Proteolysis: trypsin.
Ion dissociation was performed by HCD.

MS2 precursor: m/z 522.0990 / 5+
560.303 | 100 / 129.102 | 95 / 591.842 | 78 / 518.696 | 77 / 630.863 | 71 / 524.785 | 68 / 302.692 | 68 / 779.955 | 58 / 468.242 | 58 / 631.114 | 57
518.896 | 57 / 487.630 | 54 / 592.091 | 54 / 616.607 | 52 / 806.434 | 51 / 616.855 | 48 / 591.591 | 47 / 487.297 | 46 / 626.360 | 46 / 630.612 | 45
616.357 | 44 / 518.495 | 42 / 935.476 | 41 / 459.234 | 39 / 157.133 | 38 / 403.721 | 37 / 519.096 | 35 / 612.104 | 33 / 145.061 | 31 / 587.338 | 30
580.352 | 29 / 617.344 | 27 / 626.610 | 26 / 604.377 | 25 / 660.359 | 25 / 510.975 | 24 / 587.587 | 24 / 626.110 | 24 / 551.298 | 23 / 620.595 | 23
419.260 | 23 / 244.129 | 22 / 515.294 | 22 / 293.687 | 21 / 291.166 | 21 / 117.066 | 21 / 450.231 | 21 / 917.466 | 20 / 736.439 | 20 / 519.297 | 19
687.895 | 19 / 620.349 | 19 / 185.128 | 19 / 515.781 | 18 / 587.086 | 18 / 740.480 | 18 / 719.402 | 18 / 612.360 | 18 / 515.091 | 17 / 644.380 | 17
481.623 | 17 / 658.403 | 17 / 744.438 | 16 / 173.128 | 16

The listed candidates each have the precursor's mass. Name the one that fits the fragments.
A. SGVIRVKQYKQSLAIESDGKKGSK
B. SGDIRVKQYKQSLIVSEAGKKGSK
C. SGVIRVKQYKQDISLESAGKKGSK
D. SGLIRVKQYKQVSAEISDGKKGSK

Chosen: A (SGVIRVKQYKQSLAIESDGKKGSK). Count of matched b and y ions: 20 for A, 5 for B, 10 for C and 12 for D.

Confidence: confident
Annotated peaks:
ion	m/z
a(2)	117.066
y(1)-H2O	129.102
b(2)	145.061
LA-CO internal	157.133
LA internal	185.128
b(3)	244.129
y(3)	291.166
y(6)-H2O++	293.687
y(6)++	302.692
y(8)++	403.721
y(4)	419.260
y(9)-H2O++	459.234
y(9)++	468.242
y(10)-H2O++	515.781
precursor-H2O^5	518.495
precursor-NH3^5	518.696
precursor-NH3^5 13C	518.896
precursor-NH3^5 13C2	519.096
precursor-NH3^5 13C3	519.297
y(10)++	524.785
y(11)-H2O++	551.298
y(11)++	560.303
b(10)++	580.352
y(6)	604.377
b(11)++	644.380
y(13)++	660.359
b(12)++	687.895
y(7)	719.402
b(7)	740.480
b(13)++	744.438
b(14)++	779.955
y(8)	806.434
y(9)-H2O	917.466
y(9)	935.476